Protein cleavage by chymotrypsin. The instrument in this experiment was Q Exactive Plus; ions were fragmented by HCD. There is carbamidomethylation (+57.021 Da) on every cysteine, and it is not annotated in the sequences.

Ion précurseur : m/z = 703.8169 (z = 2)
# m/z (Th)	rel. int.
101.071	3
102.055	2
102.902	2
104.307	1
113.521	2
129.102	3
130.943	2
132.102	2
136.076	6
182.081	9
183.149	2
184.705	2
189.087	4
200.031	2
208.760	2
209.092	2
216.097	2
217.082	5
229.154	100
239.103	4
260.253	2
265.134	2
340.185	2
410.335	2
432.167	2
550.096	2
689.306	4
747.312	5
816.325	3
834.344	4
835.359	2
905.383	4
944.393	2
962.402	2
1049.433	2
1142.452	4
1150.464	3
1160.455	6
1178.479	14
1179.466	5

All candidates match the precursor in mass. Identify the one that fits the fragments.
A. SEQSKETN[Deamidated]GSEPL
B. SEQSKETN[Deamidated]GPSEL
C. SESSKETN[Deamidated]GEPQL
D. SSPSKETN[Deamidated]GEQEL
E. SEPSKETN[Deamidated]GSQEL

Option A, SEQSKETN[Deamidated]GSEPL. Counting the matched b and y ions gives 9 for A, 6 for B, 2 for C, 1 for D and 2 for E.

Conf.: secure, 98%
Fragment assignments: y2 at 229.154 | b11 at 1178.479 | b11-H2O at 1160.455 | b2 at 217.082 | b8 at 905.383 | a2 at 189.087 | b6 at 689.306 | immonium Q at 101.071 | y1 at 132.102 | b9-H2O at 944.393 | b4 at 432.167 | b9 at 962.402 | immonium E at 102.055 | b10 at 1049.433 | y3-H2O at 340.185 | internal QS at 216.097